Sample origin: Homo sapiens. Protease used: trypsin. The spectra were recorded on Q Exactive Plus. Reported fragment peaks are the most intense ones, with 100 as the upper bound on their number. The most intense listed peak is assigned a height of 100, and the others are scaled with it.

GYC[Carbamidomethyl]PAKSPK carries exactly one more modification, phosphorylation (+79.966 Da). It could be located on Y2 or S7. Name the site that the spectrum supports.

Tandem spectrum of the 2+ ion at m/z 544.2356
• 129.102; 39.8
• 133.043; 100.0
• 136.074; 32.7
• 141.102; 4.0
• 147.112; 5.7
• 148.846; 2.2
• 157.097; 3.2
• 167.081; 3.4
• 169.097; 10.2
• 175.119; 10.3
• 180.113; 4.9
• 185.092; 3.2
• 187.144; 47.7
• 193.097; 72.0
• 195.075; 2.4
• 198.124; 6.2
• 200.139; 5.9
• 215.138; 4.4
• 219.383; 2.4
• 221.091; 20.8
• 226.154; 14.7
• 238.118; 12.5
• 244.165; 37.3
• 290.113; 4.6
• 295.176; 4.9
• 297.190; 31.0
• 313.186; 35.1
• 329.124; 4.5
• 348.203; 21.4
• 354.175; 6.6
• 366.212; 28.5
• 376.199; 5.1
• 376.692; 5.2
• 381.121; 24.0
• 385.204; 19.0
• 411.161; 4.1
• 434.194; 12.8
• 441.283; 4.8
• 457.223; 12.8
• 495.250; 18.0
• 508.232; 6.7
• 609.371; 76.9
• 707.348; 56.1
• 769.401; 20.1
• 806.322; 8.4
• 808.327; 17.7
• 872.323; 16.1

Fits S7, not Y2: b2 at 221.091, b3 at 381.121 and y6 at 707.348. site: S7 | peptide: GYC[Carbamidomethyl]PAKS[Phospho]PK.

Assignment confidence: firm, 99%
Assignments:
imm. C(cam): 133.043
y6-H3PO4: 609.371
a2: 193.097
y6: 707.348
y1-H2O: 129.102
y2: 244.165
y3-H3PO4: 313.186
imm. Y: 136.074
internal PAK: 297.190
b3: 381.121
b2: 221.091
y7-H3PO4: 769.401
y7-H3PO4 2+: 385.204
parent-H3PO4 2+: 495.250
y2-H2O: 226.154
y7 2+: 434.194
internal C[Carbamidomethyl]PAK: 457.223
internal PA: 169.097
y6 2+: 354.175
internal AK: 200.139
y1: 147.112
y4-H3PO4: 441.283
y3: 411.161
internal PA-CO: 141.102